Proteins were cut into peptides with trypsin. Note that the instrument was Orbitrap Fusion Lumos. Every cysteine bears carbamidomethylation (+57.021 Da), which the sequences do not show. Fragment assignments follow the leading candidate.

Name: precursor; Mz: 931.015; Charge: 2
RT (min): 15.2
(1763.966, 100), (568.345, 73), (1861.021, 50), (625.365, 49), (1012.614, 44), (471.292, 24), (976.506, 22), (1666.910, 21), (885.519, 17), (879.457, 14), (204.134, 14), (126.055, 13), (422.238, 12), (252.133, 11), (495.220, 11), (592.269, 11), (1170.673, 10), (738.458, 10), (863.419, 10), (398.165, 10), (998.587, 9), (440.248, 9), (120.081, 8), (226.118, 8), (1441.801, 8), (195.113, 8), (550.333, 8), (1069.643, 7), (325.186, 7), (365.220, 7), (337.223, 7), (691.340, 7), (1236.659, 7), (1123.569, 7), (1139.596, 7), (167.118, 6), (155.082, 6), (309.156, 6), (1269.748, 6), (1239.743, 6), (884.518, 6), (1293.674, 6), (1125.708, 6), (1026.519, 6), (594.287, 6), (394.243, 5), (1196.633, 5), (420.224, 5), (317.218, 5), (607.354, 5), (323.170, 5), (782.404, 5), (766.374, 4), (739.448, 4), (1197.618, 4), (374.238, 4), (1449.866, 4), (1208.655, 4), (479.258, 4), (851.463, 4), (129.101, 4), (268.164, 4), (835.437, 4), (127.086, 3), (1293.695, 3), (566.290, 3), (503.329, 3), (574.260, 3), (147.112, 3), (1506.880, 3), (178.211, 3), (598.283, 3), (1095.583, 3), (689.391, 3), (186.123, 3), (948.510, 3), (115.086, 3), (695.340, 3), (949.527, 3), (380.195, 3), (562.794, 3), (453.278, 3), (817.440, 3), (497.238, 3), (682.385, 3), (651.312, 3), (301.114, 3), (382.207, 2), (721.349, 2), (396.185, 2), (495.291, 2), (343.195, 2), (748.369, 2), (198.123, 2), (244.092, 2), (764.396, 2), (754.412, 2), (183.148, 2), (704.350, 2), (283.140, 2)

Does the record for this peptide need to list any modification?
Negative.

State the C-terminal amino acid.
K, that is, lysine.

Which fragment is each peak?
y1 (147.112) | y2 (204.134) | y3 (317.218) | y4 (374.238) | y5 (471.292) | y6 (568.345) | y7 (625.365) | y8 (738.458) | y9 (885.519) | y10 (998.587) | y11 (1069.643) | y12 (1170.673) | y13 (1269.748) | y15 (1441.801) | y17 (1666.910) | y18 (1763.966) | b2 (195.113) | b4 (420.224) | b6 (592.269) | b7 (691.340) | b9 (863.419) | b10 (976.506) | b11 (1123.569) | b12 (1236.659) | b13 (1293.674) | y1-H2O (129.101) | y2-H2O (186.123) | b6-H2O (574.260) | a2 (167.118) | a10 (948.510) | a11 (1095.583) | precursor (1861.021) | internal GP-CO (127.086) | internal GP (155.082) | internal PQ-CO (198.123) | internal PQ (226.118) | internal GPP (252.133) | internal LGP (268.164) | internal PQG (283.140) | internal QGD (301.114) | internal GPPG (309.156) | internal PPQ (323.170) | internal PGLG (325.186) | internal LGPP (365.220) | internal PQGD (398.165) | internal PPGLG (422.238) | internal PPQGD (495.220) | internal PQGDV (497.238) | internal PPQGDV (594.287) | internal PQGDVT (598.283) | imm F (120.081)

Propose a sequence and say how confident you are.
PPPQGDVTALFLGPPGLGK (near certain)

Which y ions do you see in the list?
y1, y2, y3, y4, y5, y6, y7, y8, y9, y10, y11, y12, y13, y15, y17 and y18.